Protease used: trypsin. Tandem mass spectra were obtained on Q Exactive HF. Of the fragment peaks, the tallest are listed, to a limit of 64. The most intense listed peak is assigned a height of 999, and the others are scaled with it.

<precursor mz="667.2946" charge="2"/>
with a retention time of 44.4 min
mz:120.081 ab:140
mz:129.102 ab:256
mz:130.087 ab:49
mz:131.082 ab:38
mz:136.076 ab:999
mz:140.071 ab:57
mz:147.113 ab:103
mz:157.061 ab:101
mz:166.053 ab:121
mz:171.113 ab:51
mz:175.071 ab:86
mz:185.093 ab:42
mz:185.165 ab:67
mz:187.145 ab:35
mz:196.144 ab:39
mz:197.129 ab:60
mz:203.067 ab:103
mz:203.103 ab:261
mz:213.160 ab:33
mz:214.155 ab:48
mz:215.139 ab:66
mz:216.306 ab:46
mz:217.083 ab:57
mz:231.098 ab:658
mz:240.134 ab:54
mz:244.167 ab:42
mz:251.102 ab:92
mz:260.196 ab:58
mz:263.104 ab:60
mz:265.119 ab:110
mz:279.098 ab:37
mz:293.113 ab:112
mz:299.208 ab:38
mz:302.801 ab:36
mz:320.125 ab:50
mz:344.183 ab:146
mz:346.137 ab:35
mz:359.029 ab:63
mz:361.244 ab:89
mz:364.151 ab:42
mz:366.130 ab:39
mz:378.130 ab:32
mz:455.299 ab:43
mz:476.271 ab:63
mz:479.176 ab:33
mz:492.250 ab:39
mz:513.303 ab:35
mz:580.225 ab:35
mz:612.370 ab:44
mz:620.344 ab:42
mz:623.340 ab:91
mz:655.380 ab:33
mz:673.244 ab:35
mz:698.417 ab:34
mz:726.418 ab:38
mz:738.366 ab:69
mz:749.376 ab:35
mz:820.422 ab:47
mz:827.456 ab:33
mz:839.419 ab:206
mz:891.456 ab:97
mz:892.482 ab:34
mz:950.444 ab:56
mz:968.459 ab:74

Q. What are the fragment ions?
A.
147.113,y1
260.196,y2
361.244,y3
476.271,y4
623.340,y5
738.366,y6
839.419,y7
968.459,y8
203.067,b2
366.130,b3
129.102,y1-H2O
130.087,y1-NH3
950.444,y8-H2O
175.071,a2
346.137,int(TDF-H2O)
364.151,int(TDF)
378.130,int(DFD)
479.176,int(TDFD)
120.081,Imm-F
136.076,Imm-Y

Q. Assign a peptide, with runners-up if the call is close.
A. SDYETDFDTLK
Confidence: almost certain, 99%
Other candidates: none

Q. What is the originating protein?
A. Laminarinase eglC (Aud_008421, A0A8E0R065, Aspergillus udagawae), residues 41 to 51 (not unique: other genes encoding it, 6).

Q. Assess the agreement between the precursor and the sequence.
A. The mass error is +1.9 ppm, as the calculated m/z is 667.2933.